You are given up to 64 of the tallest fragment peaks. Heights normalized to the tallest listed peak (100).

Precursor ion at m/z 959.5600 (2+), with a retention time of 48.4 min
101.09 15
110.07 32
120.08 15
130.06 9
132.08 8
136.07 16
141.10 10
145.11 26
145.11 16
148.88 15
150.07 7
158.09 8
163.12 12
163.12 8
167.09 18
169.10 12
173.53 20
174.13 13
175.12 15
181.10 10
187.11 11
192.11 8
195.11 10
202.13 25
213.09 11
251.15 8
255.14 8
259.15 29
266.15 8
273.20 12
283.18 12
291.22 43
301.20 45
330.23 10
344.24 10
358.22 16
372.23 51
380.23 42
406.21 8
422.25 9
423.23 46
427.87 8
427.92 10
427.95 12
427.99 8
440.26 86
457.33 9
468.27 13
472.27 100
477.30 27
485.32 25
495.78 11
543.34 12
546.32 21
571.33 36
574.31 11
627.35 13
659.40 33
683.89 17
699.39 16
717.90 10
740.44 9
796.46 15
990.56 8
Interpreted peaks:
| m/z | ion |
|---|---|
| 175.12 | y1 +R |
| 440.26 | y4 +PPA |
| 202.13 | b1 +[iTRAQ4plex]-G |
| 301.20 | b2 +V |
| 372.23 | b3 +A |
| 485.32 | b4 +L |
| 990.56 | b8 |
| 495.78 | b8^2 |
| 158.09 | y1-17 |
| 422.25 | y4-18 |
| 423.23 | y4-17 |
| 174.13 | a1 |
| 273.20 | a2 |
| 344.24 | a3 |
| 457.33 | a4 |
| 266.15 | int PPA |
| 110.07 | Imm-H |
| 136.07 | Imm-Y |
| 145.11 | whole tag |
Top candidate: [iTRAQ4plex]-GVALHRPDVYLLPPAR
Certainty: strong
Close rivals: n/a
Modifications: an iTRAQ 4-plex tag on the N-terminus
Formula: C86[13C]3H144N25[15N]O21
Matched intensity: 37%
Bond coverage: 7 of 15
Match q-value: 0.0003
Measured neutral mass: 1917.105 Da

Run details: Biological source: Homo sapiens. Sample details: material: brain vessel tissue; groups in itraq mix: control and three intracranial aneurysm subgroups (pooled). Proteins were proteolysed with trypsin. Instrument used: LTQ Orbitrap. Fragmentation used: HCD.